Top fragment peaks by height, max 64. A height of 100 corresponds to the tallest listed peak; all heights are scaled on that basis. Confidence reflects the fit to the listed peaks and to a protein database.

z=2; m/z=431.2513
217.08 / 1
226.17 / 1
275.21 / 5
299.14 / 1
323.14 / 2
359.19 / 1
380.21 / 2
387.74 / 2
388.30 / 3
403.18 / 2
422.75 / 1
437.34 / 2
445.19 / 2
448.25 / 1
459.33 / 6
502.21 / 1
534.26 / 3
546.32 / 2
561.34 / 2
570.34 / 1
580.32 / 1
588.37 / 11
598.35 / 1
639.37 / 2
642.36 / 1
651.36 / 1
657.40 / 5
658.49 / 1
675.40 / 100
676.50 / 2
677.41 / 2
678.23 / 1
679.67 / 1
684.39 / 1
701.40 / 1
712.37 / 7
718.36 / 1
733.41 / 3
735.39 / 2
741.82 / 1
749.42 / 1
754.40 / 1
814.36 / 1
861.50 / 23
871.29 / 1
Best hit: SVSEAIKK
ID confidence: very strong
Also possible: none
Mods: none; Elemental formula: C37H68N10O13; Monoisotopic mass: 860.4967 Da; Matched intensity: 61%; Bond coverage: 6 of 7; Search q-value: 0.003; Taxon: Homo sapiens; Observed mass: 860.488 Da; Peptide ends: one end was not made by the enzyme
Explained peaks:
mz,ion
275.21,y2
388.30,y3
459.33,y4
588.37,y5
675.40,y6
387.74,y7++
403.18,b4
657.40,y6-H2O

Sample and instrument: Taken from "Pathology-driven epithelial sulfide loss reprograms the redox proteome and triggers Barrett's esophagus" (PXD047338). The sample is from Homo sapiens. Digestion: trypsin. These spectra were measured on timsTOF Pro 2.